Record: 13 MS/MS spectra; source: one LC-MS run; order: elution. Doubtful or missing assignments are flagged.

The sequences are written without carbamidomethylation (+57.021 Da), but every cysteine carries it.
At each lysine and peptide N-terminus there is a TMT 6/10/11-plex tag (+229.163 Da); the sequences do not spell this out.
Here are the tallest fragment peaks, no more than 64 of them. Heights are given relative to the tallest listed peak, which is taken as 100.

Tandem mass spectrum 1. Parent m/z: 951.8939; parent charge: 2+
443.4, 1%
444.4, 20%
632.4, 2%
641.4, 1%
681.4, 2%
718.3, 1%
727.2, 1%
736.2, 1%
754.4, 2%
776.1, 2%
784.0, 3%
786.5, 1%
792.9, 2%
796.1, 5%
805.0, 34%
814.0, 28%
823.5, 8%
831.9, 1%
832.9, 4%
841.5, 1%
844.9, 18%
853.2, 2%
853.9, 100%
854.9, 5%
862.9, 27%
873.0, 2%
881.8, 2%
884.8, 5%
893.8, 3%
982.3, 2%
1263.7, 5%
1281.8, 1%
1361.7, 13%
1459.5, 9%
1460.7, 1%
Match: VDGPRS[+79.9663]PS[+79.9663]YGRS[+79.9663]R
Assignment confidence: 65%
Other possibilities: VDGPRS[+79.9663]PS[+79.9663]Y[+79.9663]GRSR, 10%
The peaks do not settle the modification site.
Fragment assignments under the best match: 444.4 b2 | 1361.7 y11-H3PO4 | 1459.5 y11 | 823.5 b6-H3PO4 | 754.4 b5 | 1460.7 y11+i | 718.3 y5

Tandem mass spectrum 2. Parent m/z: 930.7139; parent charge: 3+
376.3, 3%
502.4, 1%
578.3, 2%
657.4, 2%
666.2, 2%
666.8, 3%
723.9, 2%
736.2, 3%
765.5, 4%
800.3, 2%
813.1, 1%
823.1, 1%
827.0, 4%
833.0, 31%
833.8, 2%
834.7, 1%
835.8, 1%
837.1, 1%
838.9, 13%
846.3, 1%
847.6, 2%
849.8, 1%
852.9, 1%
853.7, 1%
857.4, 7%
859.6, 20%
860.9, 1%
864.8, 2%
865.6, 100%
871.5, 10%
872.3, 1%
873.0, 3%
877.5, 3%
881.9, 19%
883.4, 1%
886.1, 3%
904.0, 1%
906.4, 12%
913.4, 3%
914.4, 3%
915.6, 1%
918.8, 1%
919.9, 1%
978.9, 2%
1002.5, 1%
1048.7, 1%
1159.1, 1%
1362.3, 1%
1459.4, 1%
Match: QRGS[+79.9663]ET[+79.9663]DT[+79.9663]DSEIHESASDK
Assignment confidence: 50%
Other possibilities: QRGS[+79.9663]ET[+79.9663]DTDS[+79.9663]EIHESASDK, 35%
The peaks do not settle the modification site.
From protein: Protein PRRC2C (PRRC2C, Q9Y520)
Fragment assignments under the best match: 865.6 y6 | 871.5 y13^2 | 914.4 b13-H3PO4^2 | 736.2 y5 | 886.1 b12-H2O^2 | 376.3 y1 | 666.8 y10^2 | 913.4 y14-H3PO4^2 | 978.9 b14-H3PO4^2

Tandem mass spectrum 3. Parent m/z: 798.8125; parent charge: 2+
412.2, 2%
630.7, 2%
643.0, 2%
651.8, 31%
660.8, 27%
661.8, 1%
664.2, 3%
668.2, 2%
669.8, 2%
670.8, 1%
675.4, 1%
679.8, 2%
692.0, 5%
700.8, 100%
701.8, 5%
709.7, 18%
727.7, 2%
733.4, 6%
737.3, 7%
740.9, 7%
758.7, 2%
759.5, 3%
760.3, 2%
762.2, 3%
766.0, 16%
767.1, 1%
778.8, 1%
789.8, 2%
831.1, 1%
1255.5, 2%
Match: YFQS[+79.9663]PS[+79.9663]RS[+79.9663]R
Assignment confidence: 70%
Other possibilities: -
Fragment assignments: 737.3 b4-H3PO4 | 762.2 y5 | 664.2 y5-H3PO4 | 668.2 b3 | 789.8 precursor-H2O^2 | 1255.5 b7 | 831.1 y6-H3PO4

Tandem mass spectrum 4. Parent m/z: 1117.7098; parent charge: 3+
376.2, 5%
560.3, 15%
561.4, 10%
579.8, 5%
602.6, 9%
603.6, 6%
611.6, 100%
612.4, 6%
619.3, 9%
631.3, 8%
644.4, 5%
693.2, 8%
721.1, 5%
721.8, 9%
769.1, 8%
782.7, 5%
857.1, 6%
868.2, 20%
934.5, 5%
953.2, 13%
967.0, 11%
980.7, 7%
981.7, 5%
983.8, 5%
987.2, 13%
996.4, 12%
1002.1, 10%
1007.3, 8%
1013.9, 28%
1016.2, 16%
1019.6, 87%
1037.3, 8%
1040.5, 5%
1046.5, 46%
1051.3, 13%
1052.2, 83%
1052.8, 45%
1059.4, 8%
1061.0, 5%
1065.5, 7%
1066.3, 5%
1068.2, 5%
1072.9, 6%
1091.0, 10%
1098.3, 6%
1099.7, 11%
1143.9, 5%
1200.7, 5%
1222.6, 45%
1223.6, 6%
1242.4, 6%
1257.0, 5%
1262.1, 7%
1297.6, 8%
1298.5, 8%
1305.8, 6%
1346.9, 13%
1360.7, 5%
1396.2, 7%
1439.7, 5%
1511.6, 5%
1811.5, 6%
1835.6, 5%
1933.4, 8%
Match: GHDDDVS[+79.9663]S[+79.9663]T[+79.9663]S[+79.9663]EDDGYPEDM[+15.9949]DQDK
Assignment confidence: 70%
Other possibilities: -
Fragment assignments: 611.6 y8^2 | 1222.6 y8 | 868.2 b6 | 1016.2 b15-H3PO4^2 | 996.4 y6 | 721.8 y10^2 | 619.3 y3 | 693.2 y9^2 | 1007.3 a7 | 769.1 b5 | 1811.5 b13-H3PO4 | 1242.4 y17^2 | 1223.6 y8+i | 983.8 b14^2 | 1439.7 b22-H3PO4^2 | 376.2 y1

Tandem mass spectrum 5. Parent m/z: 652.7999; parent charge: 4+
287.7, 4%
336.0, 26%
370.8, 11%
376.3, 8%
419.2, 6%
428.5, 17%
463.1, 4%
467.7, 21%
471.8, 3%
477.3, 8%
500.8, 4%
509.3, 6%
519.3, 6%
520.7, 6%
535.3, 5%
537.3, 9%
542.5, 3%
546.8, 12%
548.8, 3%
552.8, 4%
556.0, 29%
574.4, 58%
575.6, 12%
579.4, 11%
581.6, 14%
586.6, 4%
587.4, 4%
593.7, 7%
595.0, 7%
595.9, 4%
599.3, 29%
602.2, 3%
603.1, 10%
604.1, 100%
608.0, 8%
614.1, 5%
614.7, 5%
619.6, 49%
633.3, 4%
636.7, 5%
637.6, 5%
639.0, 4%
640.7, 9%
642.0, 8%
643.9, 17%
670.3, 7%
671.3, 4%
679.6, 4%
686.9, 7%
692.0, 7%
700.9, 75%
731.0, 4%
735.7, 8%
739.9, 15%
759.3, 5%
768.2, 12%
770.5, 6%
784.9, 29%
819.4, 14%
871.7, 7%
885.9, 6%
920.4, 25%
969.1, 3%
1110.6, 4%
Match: RS[+79.9663]SQPS[+79.9663]PTAVPASDS[+79.9663]PPTK
Assignment confidence: 35%
Other possibilities: RSS[+79.9663]QPS[+79.9663]PTAVPASDS[+79.9663]PPTK, 30%; RSSQPS[+79.9663]PT[+79.9663]AVPASDS[+79.9663]PPTK, 15%
The peaks do not settle the modification site.
From protein: MAP7 domain-containing protein 1 (MAP7D1, Q3KQU3)
Fragment assignments under the best match: 700.9 b10^2 | 574.4 y3 | 784.9 b12^2 | 556.0 y9-H3PO4^2 | 920.4 b15-H3PO4^2 | 467.7 b6-H3PO4^2 | 428.5 y6-H3PO4^2 | 739.9 y13-H3PO4^2 | 819.4 b13-H2O^2 | 768.2 b4 | 370.8 y5-H3PO4^2 | 376.3 y1 | 670.3 b4-H3PO4 | 885.9 b14^2 | 535.3 b2-H2O | 1110.6 y9-H3PO4 | 471.8 y7-H3PO4^2 | 969.1 b16-H3PO4^2 | 602.2 b9-H3PO4^2

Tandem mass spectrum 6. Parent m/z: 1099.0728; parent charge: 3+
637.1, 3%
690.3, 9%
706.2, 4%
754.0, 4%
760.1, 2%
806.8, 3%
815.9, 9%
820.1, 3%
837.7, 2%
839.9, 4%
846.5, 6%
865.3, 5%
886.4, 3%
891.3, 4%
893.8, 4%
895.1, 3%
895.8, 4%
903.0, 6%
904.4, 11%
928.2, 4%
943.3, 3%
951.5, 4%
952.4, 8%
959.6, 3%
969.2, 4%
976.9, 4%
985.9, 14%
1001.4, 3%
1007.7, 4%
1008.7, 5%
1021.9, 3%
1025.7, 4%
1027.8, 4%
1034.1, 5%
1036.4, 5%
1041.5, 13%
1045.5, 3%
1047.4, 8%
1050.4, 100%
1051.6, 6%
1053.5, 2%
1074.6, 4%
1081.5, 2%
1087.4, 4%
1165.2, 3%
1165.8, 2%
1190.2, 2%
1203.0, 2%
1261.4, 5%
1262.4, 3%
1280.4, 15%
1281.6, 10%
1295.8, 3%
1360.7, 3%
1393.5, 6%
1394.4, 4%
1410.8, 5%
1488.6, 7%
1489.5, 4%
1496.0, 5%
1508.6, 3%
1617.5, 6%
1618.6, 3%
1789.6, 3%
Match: MESEGGADDS[+79.9663]AEEGDLLDDDDNEDRGDD
Assignment confidence: 80%
Other possibilities: MES[+79.9663]EGGADDSAEEGDLLDDDDNEDRGDD, 10%
The peaks do not settle the modification site.
From protein: Heterogeneous nuclear ribonucleoproteins C1/C2 (HNRNPC, P07910)
Fragment assignments under the best match: 1050.4 y9 | 1280.4 y11 | 904.4 y16^2 | 1281.6 y11+i | 903.0 b16-H3PO4^2 | 1393.5 y12 | 1051.6 y9+i | 1617.5 b13 | 846.5 b15-H3PO4^2 | 1261.4 b11-H3PO4 | 891.3 b7 | 839.9 y15^2 | 1618.6 b13+i | 1789.6 b15 | 959.6 b17-H3PO4^2 | 837.7 b14^2 | 1203.0 y21^2

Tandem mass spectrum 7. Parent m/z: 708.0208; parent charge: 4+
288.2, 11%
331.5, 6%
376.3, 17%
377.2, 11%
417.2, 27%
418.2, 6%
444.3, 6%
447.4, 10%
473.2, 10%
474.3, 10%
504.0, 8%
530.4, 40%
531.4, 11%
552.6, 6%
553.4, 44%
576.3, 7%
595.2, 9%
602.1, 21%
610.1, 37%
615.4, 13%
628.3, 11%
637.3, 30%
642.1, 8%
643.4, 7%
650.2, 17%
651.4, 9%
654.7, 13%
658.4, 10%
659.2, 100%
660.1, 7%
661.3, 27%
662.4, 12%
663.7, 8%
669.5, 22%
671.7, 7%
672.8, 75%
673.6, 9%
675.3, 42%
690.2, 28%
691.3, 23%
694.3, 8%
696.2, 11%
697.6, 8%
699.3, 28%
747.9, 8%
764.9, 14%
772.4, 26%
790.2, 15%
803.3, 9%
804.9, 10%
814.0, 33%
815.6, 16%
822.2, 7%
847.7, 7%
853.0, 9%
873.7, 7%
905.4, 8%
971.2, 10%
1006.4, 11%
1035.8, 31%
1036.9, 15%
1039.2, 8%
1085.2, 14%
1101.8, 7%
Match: TAAGEYDS[+79.9663]VS[+79.9663]ES[+79.9663]EDEEMLEIR
Assignment confidence: 90%
Other possibilities: -
Precursor error: -3.1 ppm
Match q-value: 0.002
From protein: GTP-binding protein 4 (GTPBP4, Q9BZE4)
Fragment assignments: 659.2 b5 | 530.4 y4 or b4 | 814.0 y12^2 | 1035.8 b16-H3PO4^2 | 661.3 y5 | 417.2 y3 | 772.4 y6-H2O | 790.2 y6 | 764.9 y12-H3PO4^2 | 662.4 y5+i | 288.2 y2 | 1006.4 b8-H3PO4 | 971.2 b15-H3PO4^2 | 473.2 b3 | 660.1 b5+i | 418.2 y3+i

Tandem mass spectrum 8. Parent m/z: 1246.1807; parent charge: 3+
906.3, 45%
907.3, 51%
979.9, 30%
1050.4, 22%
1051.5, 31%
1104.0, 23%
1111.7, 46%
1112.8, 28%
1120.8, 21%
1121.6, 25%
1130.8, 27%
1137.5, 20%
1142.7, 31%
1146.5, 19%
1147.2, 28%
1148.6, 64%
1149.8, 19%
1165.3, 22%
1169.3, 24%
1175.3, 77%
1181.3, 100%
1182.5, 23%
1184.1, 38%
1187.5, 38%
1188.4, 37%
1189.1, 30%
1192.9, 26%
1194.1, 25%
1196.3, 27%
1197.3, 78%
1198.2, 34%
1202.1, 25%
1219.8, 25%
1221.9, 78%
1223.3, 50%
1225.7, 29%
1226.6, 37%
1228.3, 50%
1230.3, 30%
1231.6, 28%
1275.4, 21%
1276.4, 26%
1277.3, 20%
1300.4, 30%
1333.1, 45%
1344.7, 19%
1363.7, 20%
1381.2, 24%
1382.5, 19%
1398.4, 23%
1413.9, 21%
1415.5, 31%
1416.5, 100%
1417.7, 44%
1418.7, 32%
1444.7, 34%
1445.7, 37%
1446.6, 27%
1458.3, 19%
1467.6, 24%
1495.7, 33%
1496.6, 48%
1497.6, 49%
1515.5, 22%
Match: ATEDFLGSSSGYSSEDDYVGYSDVDQQS[+79.9663]SSSR via the M+2 peak
Assignment confidence: 20%
Other possibilities: ATEDFLGSSSGYSSEDDYVGYSDVDQQSS[+79.9663]SSR via the M+2 peak, 20%; ATEDFLGSSSGYSSEDDYVGYSDVDQQSSSS[+79.9663]R via the M+2 peak, 15%; ATEDFLGSSSGYSSEDDYVGYSDVDQQSSS[+79.9663]SR via the M+2 peak, 15%
The peaks do not settle the modification site.
Fragment assignments under the best match: 906.3 b6 | 1445.7 b12+i | 1444.7 b12 | 1495.7 y13 | 1415.5 y26^2 | 1381.2 b24^2 | 1275.4 y11 | 1120.8 b19^2 | 1137.5 b9

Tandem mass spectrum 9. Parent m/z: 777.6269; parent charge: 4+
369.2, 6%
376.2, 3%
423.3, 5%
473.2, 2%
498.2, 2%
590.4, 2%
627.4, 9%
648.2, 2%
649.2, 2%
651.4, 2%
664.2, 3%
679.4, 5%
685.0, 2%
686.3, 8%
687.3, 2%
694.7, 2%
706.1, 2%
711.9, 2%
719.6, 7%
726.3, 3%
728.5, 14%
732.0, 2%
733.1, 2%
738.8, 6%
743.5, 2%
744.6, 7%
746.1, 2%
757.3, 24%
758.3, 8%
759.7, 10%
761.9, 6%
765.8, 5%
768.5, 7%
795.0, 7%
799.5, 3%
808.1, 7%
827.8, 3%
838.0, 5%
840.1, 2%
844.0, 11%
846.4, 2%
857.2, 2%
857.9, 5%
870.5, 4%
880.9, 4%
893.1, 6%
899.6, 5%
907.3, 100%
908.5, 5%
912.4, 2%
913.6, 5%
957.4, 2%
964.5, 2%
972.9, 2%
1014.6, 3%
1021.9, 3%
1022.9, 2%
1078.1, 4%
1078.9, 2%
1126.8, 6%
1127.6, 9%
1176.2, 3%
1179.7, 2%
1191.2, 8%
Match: IVEDAPPIDLQAEAQHAS[+79.9663]GEVEEPPR via the M+1 peak
Assignment confidence: 99%
Other possibilities: -
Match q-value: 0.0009
From protein: DNA-directed RNA polymerase II subunit RPB2 (POLR2B, P30876)
Fragment assignments: 757.3 b5 | 844.0 y15^2 | 759.7 y14-H3PO4^2 | 627.4 y5 | 758.3 b5+i | 686.3 b4 | 795.0 y15-H3PO4^2 | 369.2 y3 | 1014.6 b17^2 | 726.3 y6 | 498.2 y4 | 972.9 y18-H3PO4^2 | 964.5 y17^2 | 687.3 b4+i | 1179.7 b9

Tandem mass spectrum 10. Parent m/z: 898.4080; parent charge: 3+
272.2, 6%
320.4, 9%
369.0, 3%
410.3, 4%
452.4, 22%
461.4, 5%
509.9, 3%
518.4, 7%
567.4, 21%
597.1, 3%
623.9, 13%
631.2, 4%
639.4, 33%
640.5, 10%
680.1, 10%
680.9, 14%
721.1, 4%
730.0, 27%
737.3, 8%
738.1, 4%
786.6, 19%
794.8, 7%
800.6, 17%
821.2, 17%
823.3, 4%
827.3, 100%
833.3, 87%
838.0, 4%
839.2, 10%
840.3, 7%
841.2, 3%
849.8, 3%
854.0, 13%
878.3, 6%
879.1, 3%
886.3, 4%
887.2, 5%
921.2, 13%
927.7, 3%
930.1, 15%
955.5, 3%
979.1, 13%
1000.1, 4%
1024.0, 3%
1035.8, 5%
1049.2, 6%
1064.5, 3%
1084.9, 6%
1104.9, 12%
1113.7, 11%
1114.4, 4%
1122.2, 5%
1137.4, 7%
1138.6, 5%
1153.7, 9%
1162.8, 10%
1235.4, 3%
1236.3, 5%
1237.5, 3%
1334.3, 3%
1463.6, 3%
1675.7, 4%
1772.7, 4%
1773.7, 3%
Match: GRLT[+79.9663]PSPDIIVLS[+79.9663]DNEASS[+79.9663]PR
Assignment confidence: 50%
Other possibilities: GRLTPS[+79.9663]PDIIVLS[+79.9663]DNEASS[+79.9663]PR, 35%
The peaks do not settle the modification site.
From protein: Transcriptional repressor p66-beta (GATAD2B, Q8WXI9)
Fragment assignments under the best match: 639.4 b4-H3PO4 | 730.0 b11^2 | 452.4 b6-H2O^2 | 567.4 b8^2 | 786.6 b12^2 | 821.2 b13-H3PO4^2 | 930.1 y17-H3PO4^2 or y16^2 | 979.1 y17^2 | 623.9 b9^2 | 680.1 b10^2 | 1162.8 b19-H3PO4^2 | 640.5 b4-H3PO4+i | 320.4 b4-H3PO4^2 | 737.3 b4 | 518.4 b8-H3PO4^2 | 1137.4 y10-H3PO4 | 1049.2 b16^2 | 272.2 y2 | 887.2 y15^2 | 1122.2 y9 | 1138.6 y10-H3PO4+i | 1000.1 b16-H3PO4^2 | 1772.7 y15 | 838.0 y15-H3PO4^2 | 631.2 b10-H3PO4^2 | 1675.7 y14 | 955.5 y8 | 1773.7 y15+i | 1235.4 y10 | 927.7 b14^2 | 509.9 b7^2 | 597.1 y5 | 1334.3 y11

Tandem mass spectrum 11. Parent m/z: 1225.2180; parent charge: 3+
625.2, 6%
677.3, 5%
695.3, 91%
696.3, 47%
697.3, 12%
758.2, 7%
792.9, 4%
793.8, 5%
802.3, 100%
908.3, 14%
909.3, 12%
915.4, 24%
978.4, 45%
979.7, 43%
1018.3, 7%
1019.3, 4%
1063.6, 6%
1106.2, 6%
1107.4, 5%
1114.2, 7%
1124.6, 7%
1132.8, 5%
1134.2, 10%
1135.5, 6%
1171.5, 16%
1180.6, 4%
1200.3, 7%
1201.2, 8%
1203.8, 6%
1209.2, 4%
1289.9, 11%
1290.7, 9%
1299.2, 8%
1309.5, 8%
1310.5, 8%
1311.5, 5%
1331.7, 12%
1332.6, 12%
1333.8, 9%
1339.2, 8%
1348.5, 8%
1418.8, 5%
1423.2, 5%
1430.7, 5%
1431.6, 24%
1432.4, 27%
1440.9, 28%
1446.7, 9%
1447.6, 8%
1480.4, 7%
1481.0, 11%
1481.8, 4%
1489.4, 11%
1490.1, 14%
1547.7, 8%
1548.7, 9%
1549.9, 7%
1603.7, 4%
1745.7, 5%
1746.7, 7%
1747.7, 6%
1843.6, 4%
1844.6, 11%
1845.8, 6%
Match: DPDSNPYSLLDTS[+79.9663]EPEPPVDSEPGEPPPASAR via the M+2 peak
Assignment confidence: 70%
Other possibilities: DPDSNPYSLLDT[+79.9663]SEPEPPVDSEPGEPPPASAR via the M+2 peak, 10%
The peaks do not settle the modification site.
From protein: RNA-binding protein FXR2 (FXR2, P51116)
Fragment assignments under the best match: 802.3 y16^2 | 695.3 y7 | 696.3 y7+i | 978.4 y10 | 979.7 y19^2 | 915.4 y18^2 | 1331.7 b10 | 1332.6 b10+i | 1489.4 b25^2 | 1446.7 b11 | 1548.7 b12+i | 1309.5 y13 | 1547.7 b12 | 1310.5 y13+i | 1447.6 b11+i | 758.2 b5 | 1018.3 b7 | 677.3 y7-H2O | 1745.7 b14-H3PO4 | 1843.6 b14 | 792.9 y16-H2O^2 | 1019.3 b7+i

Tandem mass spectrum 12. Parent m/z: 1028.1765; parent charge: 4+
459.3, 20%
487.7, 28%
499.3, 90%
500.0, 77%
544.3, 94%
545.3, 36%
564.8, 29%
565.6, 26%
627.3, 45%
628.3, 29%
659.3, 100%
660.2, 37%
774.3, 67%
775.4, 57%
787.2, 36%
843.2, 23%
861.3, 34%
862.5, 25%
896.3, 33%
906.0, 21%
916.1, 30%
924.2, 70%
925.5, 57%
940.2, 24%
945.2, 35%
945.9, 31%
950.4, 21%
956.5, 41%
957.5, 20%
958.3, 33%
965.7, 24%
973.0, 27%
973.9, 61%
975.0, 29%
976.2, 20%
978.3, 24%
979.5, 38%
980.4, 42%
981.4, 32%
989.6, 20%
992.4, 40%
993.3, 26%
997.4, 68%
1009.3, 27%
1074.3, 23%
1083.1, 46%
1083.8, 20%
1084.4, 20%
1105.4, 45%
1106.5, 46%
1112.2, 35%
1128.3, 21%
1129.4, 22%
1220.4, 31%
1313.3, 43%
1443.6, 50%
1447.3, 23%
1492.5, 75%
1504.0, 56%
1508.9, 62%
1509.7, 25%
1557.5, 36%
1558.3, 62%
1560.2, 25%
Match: DNPAFSMLNDS[+79.9663]DDDVIY[+79.9663]GSDYEEMPLQN[+0.9840]GQAIR
Assignment confidence: 85%
Other possibilities: -
Precursor error: -1.6 ppm
From protein: Transmembrane protein 181 (TMEM181, Q9P2C4)
Fragment assignments: 659.3 y6 | 544.3 y5 | 499.3 y9^2 | 997.4 y9 | 774.3 b5 | 1083.1 y18^2 | 627.3 b4 | 1105.4 b8 | 992.4 b7 | 979.5 y9-H2O | 660.2 y6+i | 787.2 y7 | 545.3 y5+i | 1557.5 b24^2 | 861.3 b6 | 564.8 y10^2 | 993.3 b7+i | 459.3 b2

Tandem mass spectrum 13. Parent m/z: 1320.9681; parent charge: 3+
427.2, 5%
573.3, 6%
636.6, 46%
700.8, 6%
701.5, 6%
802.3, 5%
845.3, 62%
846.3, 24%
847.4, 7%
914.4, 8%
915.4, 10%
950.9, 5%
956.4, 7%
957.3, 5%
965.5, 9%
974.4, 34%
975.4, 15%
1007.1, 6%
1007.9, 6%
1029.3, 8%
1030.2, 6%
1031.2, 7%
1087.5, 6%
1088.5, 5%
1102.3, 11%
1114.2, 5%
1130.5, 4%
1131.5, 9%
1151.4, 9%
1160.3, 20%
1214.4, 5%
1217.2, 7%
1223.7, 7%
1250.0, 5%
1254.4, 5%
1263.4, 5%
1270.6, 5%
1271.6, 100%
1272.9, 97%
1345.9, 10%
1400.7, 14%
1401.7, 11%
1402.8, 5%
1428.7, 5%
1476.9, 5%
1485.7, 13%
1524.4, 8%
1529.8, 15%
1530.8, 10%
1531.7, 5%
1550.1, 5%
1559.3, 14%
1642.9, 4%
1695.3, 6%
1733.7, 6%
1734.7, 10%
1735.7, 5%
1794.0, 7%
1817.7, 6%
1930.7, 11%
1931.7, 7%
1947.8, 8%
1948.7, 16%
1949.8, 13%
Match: ETINNLDTSS[+79.9663]SDFTILQEIEEPSLEPENEK via the M+1 peak
Assignment confidence: 25%
Other possibilities: ETINNLDTSSS[+79.9663]DFTILQEIEEPSLEPENEK via the M+1 peak, 20%; ETINNLDTS[+79.9663]SSDFTILQEIEEPSLEPENEK via the M+1 peak, 20%; ETINN[+0.9840]LDTSSS[+79.9663]DFTILQEIEEPSLEPENEK, 15%
Fragment assignments under the best match: 1271.6 y9 | 845.3 y5 | 636.6 y9^2 | 974.4 y6 | 846.3 y5+i | 975.4 y6+i | 1529.8 y11 | 1400.7 y10 | 1401.7 y10+i | 1530.8 y11+i | 965.5 b15-H2O^2 | 914.4 b6 | 1947.8 b15 | 1031.2 b16^2 | 956.4 y6-H2O | 573.3 b3 | 1087.5 y7 | 1733.7 b13 | 1007.1 y15^2 | 1817.7 b14-NH3 | 700.8 y10^2 | 1088.5 y7+i | 1114.2 y17^2 | 1642.9 y12 | 1130.5 b8

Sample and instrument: Sample from Homo sapiens. Experimental condition: strain: HEK293T; material: cells; extract: phosphopeptide enrichment (Fe-NTA); fraction: 3. Proteolysis: trypsin. Instrument: Orbitrap Fusion Lumos; fragmentation: CID. Low-resolution MS/MS; allow 0.5 m/z on fragment masses.